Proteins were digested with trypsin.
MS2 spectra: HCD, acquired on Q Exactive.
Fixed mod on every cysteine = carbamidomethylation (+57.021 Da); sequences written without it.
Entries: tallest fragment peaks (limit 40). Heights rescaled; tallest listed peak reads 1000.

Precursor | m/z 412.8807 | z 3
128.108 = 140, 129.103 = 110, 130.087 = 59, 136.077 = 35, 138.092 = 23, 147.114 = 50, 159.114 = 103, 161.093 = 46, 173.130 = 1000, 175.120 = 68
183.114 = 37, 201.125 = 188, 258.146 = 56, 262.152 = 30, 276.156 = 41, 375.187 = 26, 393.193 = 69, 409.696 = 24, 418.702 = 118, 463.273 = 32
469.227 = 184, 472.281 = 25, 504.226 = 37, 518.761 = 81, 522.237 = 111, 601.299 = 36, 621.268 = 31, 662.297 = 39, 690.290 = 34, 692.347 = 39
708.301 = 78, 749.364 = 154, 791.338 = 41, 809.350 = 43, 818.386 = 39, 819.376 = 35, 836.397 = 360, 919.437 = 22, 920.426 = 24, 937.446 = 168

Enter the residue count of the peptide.
11 amino acid residues.

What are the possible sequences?
* SIVTSGMREEK (high)

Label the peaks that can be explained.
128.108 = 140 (unassigned), 129.103 = 110 (y1-H2O), 130.087 = 59 (y1-NH3), 136.077 = 35 (unassigned), 138.092 = 23 (unassigned), 147.114 = 50 (y1), 159.114 = 103 (unassigned), 161.093 = 46 (unassigned), 173.130 = 1000 (a2), 175.120 = 68 (unassigned)
183.114 = 37 (b2-H2O), 201.125 = 188 (b2), 258.146 = 56 (y2-H2O), 262.152 = 30 (unassigned), 276.156 = 41 (y2), 375.187 = 26 (y6++), 393.193 = 69 (unassigned), 409.696 = 24 (y7-H2O++), 418.702 = 118 (y7++), 463.273 = 32 (unassigned)
469.227 = 184 (y8++), 472.281 = 25 (unassigned), 504.226 = 37 (unassigned), 518.761 = 81 (y9++), 522.237 = 111 (unassigned), 601.299 = 36 (unassigned), 621.268 = 31 (unassigned), 662.297 = 39 (unassigned), 690.290 = 34 (unassigned), 692.347 = 39 (y5)
708.301 = 78 (unassigned), 749.364 = 154 (y6), 791.338 = 41 (unassigned), 809.350 = 43 (unassigned), 818.386 = 39 (y7-H2O), 819.376 = 35 (y7-NH3), 836.397 = 360 (y7), 919.437 = 22 (y8-H2O), 920.426 = 24 (y8-NH3), 937.446 = 168 (y8)

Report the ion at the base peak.
The signal at m/z 173.130 is annotated a2: the first 2 residues (SI), charge 1+, minus CO.

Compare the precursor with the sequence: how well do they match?
A theoretical m/z of 412.8799 puts the error at +1.8 ppm.

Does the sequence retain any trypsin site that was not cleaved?
The enzyme failed to cut after R8, giving a count of 1.